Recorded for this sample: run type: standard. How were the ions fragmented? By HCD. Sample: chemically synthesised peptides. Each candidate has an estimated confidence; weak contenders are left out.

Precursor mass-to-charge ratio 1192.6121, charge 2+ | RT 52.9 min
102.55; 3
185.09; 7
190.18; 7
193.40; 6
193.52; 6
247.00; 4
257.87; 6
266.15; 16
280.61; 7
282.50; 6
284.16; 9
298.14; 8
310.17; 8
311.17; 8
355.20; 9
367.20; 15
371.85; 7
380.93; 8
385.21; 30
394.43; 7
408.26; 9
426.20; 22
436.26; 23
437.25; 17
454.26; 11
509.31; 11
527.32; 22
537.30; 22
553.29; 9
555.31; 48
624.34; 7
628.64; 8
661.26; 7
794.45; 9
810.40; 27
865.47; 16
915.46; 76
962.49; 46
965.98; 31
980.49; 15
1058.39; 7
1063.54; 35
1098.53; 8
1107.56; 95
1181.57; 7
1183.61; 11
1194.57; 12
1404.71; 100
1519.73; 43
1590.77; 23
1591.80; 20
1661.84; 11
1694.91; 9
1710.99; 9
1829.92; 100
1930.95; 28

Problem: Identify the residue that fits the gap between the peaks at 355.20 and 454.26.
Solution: For a gap of 99.06, the match is valine (V), with residue mass 99.07.

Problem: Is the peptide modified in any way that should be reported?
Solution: Nope.

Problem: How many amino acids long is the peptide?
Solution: The peptide has 23 residues.

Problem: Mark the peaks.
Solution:
437.25	y3
962.49	y8
1063.54	y9
1194.57	y10
1404.71	y12
1519.73	y13
1590.77	y14
1661.84	y15
1829.92	y17
915.46	y17^2+
1930.95	y18
965.98	y18^2+
1107.56	y21^2+
355.20	b4
454.26	b5
555.31	b6
794.45	b9
865.47	b10
980.49	b11
1098.53	y21-H2O^2+
436.26	b5-H2O
537.30	b6-H2O
527.32	a6
1183.61	parent-H2O^2+
185.09	internal-PS
266.15	internal-PSV-H2O
284.16	internal-PSV
385.21	internal-PSVT
426.20	internal-PAAAD

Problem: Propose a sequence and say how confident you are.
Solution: GLPSVTPAAADPLMTPELADVYR
Certainty: 99%